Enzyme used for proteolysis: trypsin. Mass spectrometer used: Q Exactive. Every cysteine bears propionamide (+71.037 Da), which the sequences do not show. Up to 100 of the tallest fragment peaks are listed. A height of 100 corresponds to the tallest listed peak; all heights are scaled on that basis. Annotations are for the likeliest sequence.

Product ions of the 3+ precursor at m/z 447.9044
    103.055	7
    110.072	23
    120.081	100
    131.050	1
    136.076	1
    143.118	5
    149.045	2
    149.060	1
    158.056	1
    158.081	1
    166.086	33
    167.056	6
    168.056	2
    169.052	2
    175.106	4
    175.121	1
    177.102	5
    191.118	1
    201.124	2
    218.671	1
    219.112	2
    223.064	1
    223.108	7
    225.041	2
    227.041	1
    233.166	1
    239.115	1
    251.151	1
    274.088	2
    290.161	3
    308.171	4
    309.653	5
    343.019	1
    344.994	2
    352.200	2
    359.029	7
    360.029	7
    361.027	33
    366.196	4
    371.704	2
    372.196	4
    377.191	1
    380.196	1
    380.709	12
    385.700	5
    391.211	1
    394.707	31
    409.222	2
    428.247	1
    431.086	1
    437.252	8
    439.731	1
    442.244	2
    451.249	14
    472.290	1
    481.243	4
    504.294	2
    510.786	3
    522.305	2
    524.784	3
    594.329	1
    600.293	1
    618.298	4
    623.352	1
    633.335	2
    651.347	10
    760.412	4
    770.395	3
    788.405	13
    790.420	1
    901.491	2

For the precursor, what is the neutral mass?
1340.691 Da [(m/z − 1.00728) × 3].

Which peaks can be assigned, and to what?
166.09 -> y1, 223.11 -> y2, 308.17 -> b3, 409.22 -> b4, 522.31 -> b5, 651.35 -> b6, 788.41 -> b7, 394.71 -> b7^2, 901.49 -> b8, 451.25 -> b8^2, 524.78 -> b9^2, 290.16 -> b3-H2O, 391.21 -> b4-H2O, 504.29 -> b5-H2O, 633.34 -> b6-H2O, 770.40 -> b7-H2O, 385.70 -> b7-H2O^2, 442.24 -> b8-H2O^2, 143.12 -> a2, 623.35 -> a6, 760.41 -> a7, 191.12 -> internal-FA-CO, 219.11 -> internal-FA, 239.12 -> internal-HT, 251.15 -> internal-IH, 352.20 -> internal-IHT, 380.20 -> internal-LEH, 481.24 -> internal-HTLE, 110.07 -> H immonium, 120.08 -> F immonium

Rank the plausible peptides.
{"GIHTLEHLFAGF": 0.99}

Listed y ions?
y1 and y2.